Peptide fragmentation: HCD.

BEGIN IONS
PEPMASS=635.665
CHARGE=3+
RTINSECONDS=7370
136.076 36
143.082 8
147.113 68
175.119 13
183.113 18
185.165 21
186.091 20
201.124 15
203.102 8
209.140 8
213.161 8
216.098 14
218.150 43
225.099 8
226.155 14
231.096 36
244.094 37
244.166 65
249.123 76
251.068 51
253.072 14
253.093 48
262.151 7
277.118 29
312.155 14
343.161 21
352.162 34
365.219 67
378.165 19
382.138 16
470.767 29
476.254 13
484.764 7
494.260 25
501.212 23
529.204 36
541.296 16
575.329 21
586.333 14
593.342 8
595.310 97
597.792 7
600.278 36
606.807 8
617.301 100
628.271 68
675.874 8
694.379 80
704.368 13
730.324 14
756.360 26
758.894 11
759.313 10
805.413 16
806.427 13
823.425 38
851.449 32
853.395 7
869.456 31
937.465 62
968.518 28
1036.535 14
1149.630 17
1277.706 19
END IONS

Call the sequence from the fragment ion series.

The precursor at m/z 635.665, charge 3+, has a neutral mass of 1903.973 Da.

Take water plus a proton (19.018) as the start and read the y series from the C-terminus:
y1 147.113: +128.095 = K
y2 218.150: +71.037 = A
y3 365.219: +147.069 = F
y4 494.260: +129.041 = E
y5 595.310: +101.050 = T
y6 694.379: +99.069 = V
y7 823.425: +129.046 = E
y8 937.465: +114.040 = N
y9 1036.535: +99.070 = V
y10 1149.630: +113.095 = L/I
y11 1277.706: +128.076 = K
Subtract the last y ion from the whole peptide (MH+): 627.27 = a stretch that the mass alone does not identify

b ions in order from the N-terminus, measured from a proton (1.007):
b2 277.118: +276.111 = possibly E + F
b4 529.204: +252.086 = possibly D + H
b5 628.271: +99.067 = V
b6 756.360: +128.089 = K
b7 869.456: +113.096 = L/I
b8 968.518: +99.062 = V

Reading, N- to C-terminus: [gap 276.111][gap 252.086]VKLVNEVTEFAK (unresolved stretches are given as masses). L is written for L/I.

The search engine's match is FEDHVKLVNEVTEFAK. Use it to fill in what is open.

The gap of 276.111 is FE, calculated 276.111.
The gap of 252.086 is DH, calculated 252.086.
Peptide mass: 1903.968 Da (calculated).

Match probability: 99%
Matched peaks: {"y1": 147.113, "y3(2+)": 183.113, "internal-LV-28": 185.165, "y2-17": 201.124, "internal-TE-28": 203.102, "internal-LV": 213.161, "internal-NE-28": 216.098, "y2": 218.150, "internal-DH-28": 225.099, "internal-TE": 231.096, "internal-NE": 244.094, "a2": 249.123, "internal-DH": 253.093, "b2": 277.118, "internal-VNE": 343.161, "internal-DHV": 352.162, "y3": 365.219, "internal-TEF": 378.165, "internal-EDH": 382.138, "y4-18": 476.254, "b8(2+)": 484.764, "y4": 494.260, "a4": 501.212, "b4": 529.204, "y5": 595.310, "b10-17(2+)": 597.792, "a5": 600.278, "b5": 628.271, "y6": 694.379, "b6": 756.360, "y7-18": 805.413, "y14-17(2+)": 806.427, "y7": 823.425, "b7-18": 851.449, "b7": 869.456, "y8": 937.465, "b8": 968.518, "y9": 1036.535, "y10": 1149.630, "y11": 1277.706}